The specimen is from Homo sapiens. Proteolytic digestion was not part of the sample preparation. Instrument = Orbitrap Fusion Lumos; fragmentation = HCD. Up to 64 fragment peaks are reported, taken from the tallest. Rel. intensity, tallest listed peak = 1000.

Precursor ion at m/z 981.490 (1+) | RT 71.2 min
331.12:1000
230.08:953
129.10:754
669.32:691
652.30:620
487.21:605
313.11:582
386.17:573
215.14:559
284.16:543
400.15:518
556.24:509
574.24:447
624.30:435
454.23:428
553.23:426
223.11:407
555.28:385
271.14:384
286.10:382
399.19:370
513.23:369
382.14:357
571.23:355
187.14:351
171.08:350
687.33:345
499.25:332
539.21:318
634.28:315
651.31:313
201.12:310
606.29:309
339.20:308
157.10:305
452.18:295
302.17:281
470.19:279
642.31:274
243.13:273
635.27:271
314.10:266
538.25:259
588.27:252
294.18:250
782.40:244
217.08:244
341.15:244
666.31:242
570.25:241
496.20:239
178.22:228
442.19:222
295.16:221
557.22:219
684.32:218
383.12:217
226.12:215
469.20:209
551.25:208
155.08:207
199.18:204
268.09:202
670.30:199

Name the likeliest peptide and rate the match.
GVNDTSLLY
Confidence: 99%

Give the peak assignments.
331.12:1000 int. NDT
230.08:953 ?
129.10:754 a2
669.32:691 b7-H2O
652.30:620 ?
487.21:605 b5
313.11:582 int. NDT-H2O
386.17:573 b4
215.14:559 ?
284.16:543 int. TSL-H2O
400.15:518 ?
556.24:509 b6-H2O
574.24:447 b6
624.30:435 ?
454.23:428 ?
553.23:426 ?
223.11:407 ?
555.28:385 ?
271.14:384 b3
286.10:382 ?
399.19:370 ?
513.23:369 ?
382.14:357 ?
571.23:355 ?
187.14:351 ?
171.08:350 ?
687.33:345 b7
499.25:332 ?
539.21:318 ?
634.28:315 ?
651.31:313 ?
201.12:310 ?
606.29:309 ?
339.20:308 ?
157.10:305 b2
452.18:295 ?
302.17:281 int. TSL
470.19:279 b5-NH3
642.31:274 ?
243.13:273 ?
635.27:271 ?
314.10:266 ?
538.25:259 ?
588.27:252 ?
294.18:250 ?
782.40:244 b8-H2O
217.08:244 ?
341.15:244 ?
666.31:242 ?
570.25:241 ?
496.20:239 ?
178.22:228 ?
442.19:222 ?
295.16:221 y2
557.22:219 b6-NH3
684.32:218 ?
383.12:217 ?
226.12:215 ?
469.20:209 b5-H2O
551.25:208 ?
155.08:207 ?
199.18:204 ?
268.09:202 ?
670.30:199 b7-NH3